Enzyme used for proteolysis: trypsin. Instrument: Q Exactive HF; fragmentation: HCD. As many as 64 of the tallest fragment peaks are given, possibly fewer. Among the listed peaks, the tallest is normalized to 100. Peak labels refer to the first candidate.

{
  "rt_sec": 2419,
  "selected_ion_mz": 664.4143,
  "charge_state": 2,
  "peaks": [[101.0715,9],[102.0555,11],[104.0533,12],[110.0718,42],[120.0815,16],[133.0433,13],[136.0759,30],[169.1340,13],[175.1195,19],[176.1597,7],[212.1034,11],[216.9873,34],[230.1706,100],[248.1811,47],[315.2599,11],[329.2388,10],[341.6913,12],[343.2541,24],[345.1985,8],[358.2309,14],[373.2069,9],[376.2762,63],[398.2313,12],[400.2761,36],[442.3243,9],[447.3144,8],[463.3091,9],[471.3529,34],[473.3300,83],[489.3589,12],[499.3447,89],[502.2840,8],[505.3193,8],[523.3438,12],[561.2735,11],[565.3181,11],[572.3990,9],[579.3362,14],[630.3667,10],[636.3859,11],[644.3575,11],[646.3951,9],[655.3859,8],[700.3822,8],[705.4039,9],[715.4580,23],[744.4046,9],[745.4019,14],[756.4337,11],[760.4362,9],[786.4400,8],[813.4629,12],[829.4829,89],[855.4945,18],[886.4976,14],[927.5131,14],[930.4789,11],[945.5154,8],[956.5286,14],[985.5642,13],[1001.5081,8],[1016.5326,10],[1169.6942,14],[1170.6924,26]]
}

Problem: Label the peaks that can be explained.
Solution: 133.0433 imm(C(cam)), 230.1706 intact tag, 315.2599 a1, 343.2541 b1, 376.2762 y1, 400.2761 b2, 471.3529 a3, 473.3300 y2, 499.3447 b3, 572.3990 y3, 756.4337 b5, 829.4829 y5, 855.4945 b6, 985.5642 y7

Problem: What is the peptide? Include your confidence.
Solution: [+229.1629]-LGVPC[+57.0215]VPK[+229.1629]
Match probability: 99%

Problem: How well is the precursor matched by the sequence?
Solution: With a calculated m/z of 664.4122, the error comes to +3.1 ppm.

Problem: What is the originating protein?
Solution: POP1 homolog, ribonuclease P/MRP subunit (Pop1, D4AE75), residues 770 to 777.

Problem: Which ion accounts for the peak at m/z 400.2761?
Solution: Peak at m/z 400.2761, assigned b2: the first 2 residues (LG), charge 1+.

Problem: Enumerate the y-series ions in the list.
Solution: y1, y2, y3, y5 and y7.